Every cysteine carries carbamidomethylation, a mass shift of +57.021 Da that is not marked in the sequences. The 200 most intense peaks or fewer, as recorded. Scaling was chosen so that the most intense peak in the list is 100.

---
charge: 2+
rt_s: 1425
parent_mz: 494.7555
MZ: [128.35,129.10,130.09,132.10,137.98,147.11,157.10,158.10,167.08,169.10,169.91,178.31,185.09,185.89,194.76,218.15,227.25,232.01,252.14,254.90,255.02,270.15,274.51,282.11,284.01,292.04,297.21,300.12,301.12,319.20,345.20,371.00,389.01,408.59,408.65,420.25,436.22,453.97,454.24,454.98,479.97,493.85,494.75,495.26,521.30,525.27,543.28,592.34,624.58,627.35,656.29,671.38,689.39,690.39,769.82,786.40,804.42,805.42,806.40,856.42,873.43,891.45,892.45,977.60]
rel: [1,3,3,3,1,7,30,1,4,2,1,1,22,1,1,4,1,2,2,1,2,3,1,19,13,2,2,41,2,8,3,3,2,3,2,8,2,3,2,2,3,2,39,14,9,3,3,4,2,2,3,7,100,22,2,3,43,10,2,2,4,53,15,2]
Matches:
#1 PSDPATTTAK [near certain, 99%]
PTMs: none
Molecular formula: C41H69N11O17
Monoisotopic mass: 987.4873 Da
Explained intensity: 85%
Cleavages seen: 9 of 9
Protein match: Golgi reassembly-stacking protein 2 (GORASP2, Q9H8Y8)
Protein positions: 394-403
Stretches of unproven order: none
Fragment assignments: [(129.10, "y1-H2O"), (130.09, "y1-NH3"), (147.11, "y1"), (157.10, "a2"), (158.10, "a2 isotope"), (167.08, "b2-H2O"), (169.10, "PA internal"), (185.09, "b2"), (218.15, "y2"), (252.14, "PAT-H2O internal"), (270.15, "PAT internal"), (282.11, "b3-H2O"), (300.12, "b3"), (301.12, "b3 isotope"), (319.20, "y3"), (345.20, "y7^2+"), (420.25, "y4"), (494.75, "precursor^2+"), (495.26, "precursor^2+ isotope"), (521.30, "y5"), (543.28, "PATTTA internal"), (592.34, "y6"), (671.38, "y7-H2O"), (689.39, "y7"), (690.39, "y7 isotope"), (786.40, "y8-H2O"), (804.42, "y8"), (805.42, "y8 isotope"), (891.45, "y9"), (892.45, "y9 isotope")]

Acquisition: Origin (species): Homo sapiens. Precursor fragmentation: HCD.